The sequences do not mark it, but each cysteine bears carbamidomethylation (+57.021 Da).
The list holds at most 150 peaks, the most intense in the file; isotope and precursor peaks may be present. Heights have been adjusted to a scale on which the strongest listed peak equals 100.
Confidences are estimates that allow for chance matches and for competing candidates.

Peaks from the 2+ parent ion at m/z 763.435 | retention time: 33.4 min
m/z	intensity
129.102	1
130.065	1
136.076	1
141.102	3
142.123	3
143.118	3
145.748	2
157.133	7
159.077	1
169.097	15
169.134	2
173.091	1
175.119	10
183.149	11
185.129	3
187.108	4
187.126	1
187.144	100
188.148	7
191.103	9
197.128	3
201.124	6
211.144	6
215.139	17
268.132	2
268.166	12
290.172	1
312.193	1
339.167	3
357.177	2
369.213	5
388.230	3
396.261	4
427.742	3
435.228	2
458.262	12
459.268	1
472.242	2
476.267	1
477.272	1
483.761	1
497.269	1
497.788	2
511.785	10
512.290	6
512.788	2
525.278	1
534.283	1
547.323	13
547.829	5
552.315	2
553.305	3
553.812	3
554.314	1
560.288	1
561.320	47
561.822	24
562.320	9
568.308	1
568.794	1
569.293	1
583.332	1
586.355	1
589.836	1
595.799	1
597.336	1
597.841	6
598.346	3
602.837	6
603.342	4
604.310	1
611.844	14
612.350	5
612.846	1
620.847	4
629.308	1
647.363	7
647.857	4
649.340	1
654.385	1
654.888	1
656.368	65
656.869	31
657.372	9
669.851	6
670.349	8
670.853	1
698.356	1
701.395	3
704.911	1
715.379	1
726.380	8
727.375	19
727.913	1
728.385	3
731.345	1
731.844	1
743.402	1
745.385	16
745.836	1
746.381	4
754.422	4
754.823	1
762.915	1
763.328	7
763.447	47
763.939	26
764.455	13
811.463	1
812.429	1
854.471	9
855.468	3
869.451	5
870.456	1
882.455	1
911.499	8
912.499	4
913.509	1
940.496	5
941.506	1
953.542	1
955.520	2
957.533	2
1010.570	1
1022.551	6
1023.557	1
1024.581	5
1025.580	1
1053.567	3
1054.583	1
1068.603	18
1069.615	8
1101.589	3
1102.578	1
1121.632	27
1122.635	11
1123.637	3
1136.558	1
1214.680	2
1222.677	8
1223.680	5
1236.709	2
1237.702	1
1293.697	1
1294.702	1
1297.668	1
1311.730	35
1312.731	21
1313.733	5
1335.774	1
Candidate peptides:
1) TIPITREEKPAVTA - 99%
Intensity explained: 45% | Backbone bonds with an ion: 9 of 13 | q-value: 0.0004 | Protein: Alpha-crystallin B chain (CRYAB, P02511) | Location: 158-171 | Peptide ends: one end was not made by the enzyme
What each peak is:
internal PA-CO: 141.102
internal PA: 169.097
y2-H2O: 173.091
internal IP-CO: 183.149
a2: 187.144
a2 isotope: 188.148
y2: 191.103
b2-H2O: 197.128
internal VT: 201.124
internal IP: 211.144
b2: 215.139
internal PAV: 268.166
y3: 290.172
b3: 312.193
internal PAVT: 369.213
internal KPAV: 396.261
y5: 458.262
y5 isotope: 459.268
b10²⁺: 583.332
y6: 586.355
internal PITRE: 597.336
y12-H2O²⁺: 647.363
y12²⁺: 656.368
y12²⁺ isotope: 656.869
y12²⁺ 2nd isotope: 657.372
internal PITREE: 726.380
prec-H2O²⁺: 754.422
b7: 811.463
b9: 1068.603
b9 isotope: 1069.615
y10: 1101.589
y11: 1214.680
b11: 1236.709
b11 isotope: 1237.702
y12: 1311.730
y12 isotope: 1312.731
y12 2nd isotope: 1313.733
b12: 1335.774

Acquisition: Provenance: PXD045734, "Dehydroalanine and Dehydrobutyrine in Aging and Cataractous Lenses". The sample under study is from Homo sapiens. The sample: material: lens fiber cells; extract: urea-insoluble fraction; lens region: outer nucleus. Cleavage enzyme: trypsin. The mass spectrometer used was Q Exactive, with HCD as the fragmentation method.